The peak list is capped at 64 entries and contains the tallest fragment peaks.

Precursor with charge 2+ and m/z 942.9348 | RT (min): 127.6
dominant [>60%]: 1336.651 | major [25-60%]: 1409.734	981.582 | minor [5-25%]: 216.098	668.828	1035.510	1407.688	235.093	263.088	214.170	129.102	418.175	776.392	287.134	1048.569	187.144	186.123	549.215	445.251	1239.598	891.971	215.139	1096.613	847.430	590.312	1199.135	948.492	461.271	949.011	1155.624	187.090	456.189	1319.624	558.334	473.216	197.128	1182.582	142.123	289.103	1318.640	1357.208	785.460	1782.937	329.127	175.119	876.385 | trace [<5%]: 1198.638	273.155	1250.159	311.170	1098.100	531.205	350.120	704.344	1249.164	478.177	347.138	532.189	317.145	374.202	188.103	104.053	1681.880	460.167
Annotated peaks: 461.271 y4, 590.312 y5 +E, 776.392 y6 +W, 847.430 y7 +A, 1035.510 y9 +ST, 1182.582 y10 +F, 1239.598 y11 +G, 1336.651 y12 +P, 668.828 y12²⁺, 1407.688 y13 +A, 704.344 y13²⁺, 350.120 b3 +M(+15.99)MA, 478.177 b4 +Q, 549.215 b5 +A, 129.102 y1-H2O, 1318.640 y12-H2O, 1319.624 y12-NH3, 460.167 b4-H2O, 531.205 b5-H2O, 532.189 b5-NH3, 104.053 Imm-M
Possible identities:
  M(+15.99)MAQAPGFSTAWENSLK (prob. 55%)
  MM(+15.99)AQAPGFSTAWENSLK (prob. 40%)
Observed mass: 1883.855 Da

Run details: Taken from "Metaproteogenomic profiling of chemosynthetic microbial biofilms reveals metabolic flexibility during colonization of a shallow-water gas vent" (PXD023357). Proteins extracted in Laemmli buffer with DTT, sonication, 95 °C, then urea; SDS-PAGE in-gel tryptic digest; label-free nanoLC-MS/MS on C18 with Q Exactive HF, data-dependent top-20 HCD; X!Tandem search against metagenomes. Sample conditions: organism: microbial mat metagenome (Epsilon- and Gammaproteobacteria); material: filamentous microbial biofilm; setting: shallow-water marine gas vent, about 3 m depth; extract: total protein, Laemmli buffer and urea, in-gel trypsin digest; method: label-free nanoLC-MS/MS, C18, Q Exactive HF, data-dependent acquisition. Digestion enzyme: trypsin.